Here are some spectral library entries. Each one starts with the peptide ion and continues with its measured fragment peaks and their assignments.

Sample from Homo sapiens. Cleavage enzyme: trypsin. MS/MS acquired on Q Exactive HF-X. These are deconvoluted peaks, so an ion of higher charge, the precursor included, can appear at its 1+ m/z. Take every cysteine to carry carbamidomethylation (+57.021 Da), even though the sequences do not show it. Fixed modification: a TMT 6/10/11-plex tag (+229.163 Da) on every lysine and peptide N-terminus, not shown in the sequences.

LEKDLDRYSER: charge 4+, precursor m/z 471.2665
102.055 10 imm(E)
110.072 41
112.087 12 imm(R-NH3)
115.087 7
120.081 10
136.076 16 imm(Y)
158.093 10 y1-NH3
175.119 51 y1
230.171 100 intact tag
248.181 8
298.721 17
301.208 15
343.251 26 b1
372.245 79
376.277 23
386.261 11
391.195 16 y3
433.298 22
443.319 19
492.266 7
554.259 18 y4
645.463 18
683.424 12
693.332 9 y5-NH3
710.360 30 y5
823.537 17
829.556 8 b3
939.474 22
944.584 59 b4
1033.675 12
1047.630 7
1130.726 11
1172.697 19 b6
1209.661 7
1236.654 12
1411.830 9
1524.855 15
1680.944 8
1726.917 45
1883.040 52
ID confidence: 0.99

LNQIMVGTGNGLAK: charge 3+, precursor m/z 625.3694
102.055 15
104.053 19 imm(M)
110.072 40
120.081 66
136.076 13
167.093 13
175.119 31
183.150 11
187.145 17
215.140 12
230.171 87 intact tag
248.181 45
255.146 19
272.172 17
329.239 10
343.255 12 b1
376.277 76 y1
385.257 25
447.314 95 y2
457.298 17 b2
474.324 12
504.336 11
557.363 15 a3
560.398 12 y3
585.357 100 b3
587.316 14
617.420 19 y4
670.448 12 a4
698.442 75 b4
734.385 9
829.483 55 b5
1012.543 25
1069.566 23
1105.680 17
1250.734 38
1382.798 10
1435.875 12
1811.112 48
1839.110 35
1952.191 19
ID confidence: 0.99

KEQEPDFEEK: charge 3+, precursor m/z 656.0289
101.071 17 imm(Q)
110.072 14
115.050 14
141.066 37
158.093 12
159.092 31
175.120 54
186.088 29
198.088 19
212.104 22
215.115 14
230.171 100 intact tag
243.110 22
269.125 18
286.152 18
375.236 47
376.277 25 y1
505.320 13 y2
557.326 15
715.412 14
716.472 18 b2
781.432 19 y4
816.537 14 a3
844.532 18 b3
945.580 39 a4
973.574 32 b4
993.512 19 y6
1022.471 17
1151.514 12
1185.655 37 b6
1280.558 12
1480.637 17
1593.723 15
1808.954 31
1811.965 14
1950.981 12
1966.081 55 p
2251.104 13
2308.127 45
2436.186 18
ID confidence: 0.99